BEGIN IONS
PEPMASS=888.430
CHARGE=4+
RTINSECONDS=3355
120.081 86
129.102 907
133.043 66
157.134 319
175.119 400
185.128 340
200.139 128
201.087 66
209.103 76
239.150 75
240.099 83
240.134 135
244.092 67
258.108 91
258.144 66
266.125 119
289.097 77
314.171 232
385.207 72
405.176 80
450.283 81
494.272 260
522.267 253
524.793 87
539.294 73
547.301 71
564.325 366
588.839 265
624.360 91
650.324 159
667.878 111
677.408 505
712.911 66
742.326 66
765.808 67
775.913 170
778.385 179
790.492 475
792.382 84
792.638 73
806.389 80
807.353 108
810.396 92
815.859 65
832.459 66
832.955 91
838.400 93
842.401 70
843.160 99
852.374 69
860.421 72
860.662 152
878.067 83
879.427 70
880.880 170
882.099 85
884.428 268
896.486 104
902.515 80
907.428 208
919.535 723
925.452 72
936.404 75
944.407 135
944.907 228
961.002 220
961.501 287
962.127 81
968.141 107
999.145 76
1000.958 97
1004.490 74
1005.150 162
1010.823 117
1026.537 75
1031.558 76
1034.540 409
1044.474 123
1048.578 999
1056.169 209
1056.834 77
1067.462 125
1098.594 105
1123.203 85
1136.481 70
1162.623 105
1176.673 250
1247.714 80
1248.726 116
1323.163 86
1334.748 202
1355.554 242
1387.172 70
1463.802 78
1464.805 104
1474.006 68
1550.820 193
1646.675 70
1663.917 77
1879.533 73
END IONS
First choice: LAEAHQQEC(cam)C(cam)QKFEQLSESAKEELINFKR (99%)
Chemical formula: C151H240N44O51S2; Protein's organism: Homo sapiens
Peak identities: 120.081 immonium F; 133.043 immonium C(cam); 157.134 a2; 175.119 y1; 185.128 b2; 200.139 internal AK; 201.087 internal AE; 209.103 internal AH; 240.099 internal QE-H2O; 240.134 internal KE-H2O; 258.108 internal QE; 258.144 internal KE; 266.125 internal HQ; 289.097 internal C(cam)Q; 314.171 b3; 385.207 b4; 405.176 internal FEQ; 450.283 y3; 494.272 a5; 522.267 b5; 524.793 y8++; 547.301 y4-NH3; 564.325 y4; 588.839 y9++; 624.360 y10++; 650.324 b6; 667.878 y11++; 677.408 y5; 742.326 b12++; 775.913 y13++; 778.385 b7; 790.492 y6; 807.353 b13-NH3++; 815.859 b13++; 832.459 y14++; 832.955 y14++ 13C; 842.401 y27++++; 878.067 b22+++; 879.427 a8; 882.099 y21+++; 896.486 y15++; 902.515 y7-NH3; 907.428 b8; 919.535 y7; 944.407 b15++; 944.907 b15++ 13C; 961.002 y16++; 961.501 y16++ 13C; 1000.958 b16++; 1031.558 y8-NH3; 1034.540 y17++; 1044.474 b17++; 1048.578 y8; 1056.169 y25+++; 1067.462 b9; 1098.594 y18++; 1162.623 y19++; 1176.673 y9; 1247.714 y10; 1248.726 y10 13C; 1334.748 y11; 1355.554 b11; 1387.172 y22++; 1463.802 y12; 1464.805 y12 13C; 1550.820 y13; 1663.917 y14

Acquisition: The sample was sourced from Homo sapiens. Sample details: clinical group: histologically normal; time: fetal; material: ovary; extract: basic reversed-phase peptide fractionation; method: basic reversed-phase fractionation, LTQ Orbitrap Elite; fraction: 12. The protease here was trypsin. Fragmentation = HCD.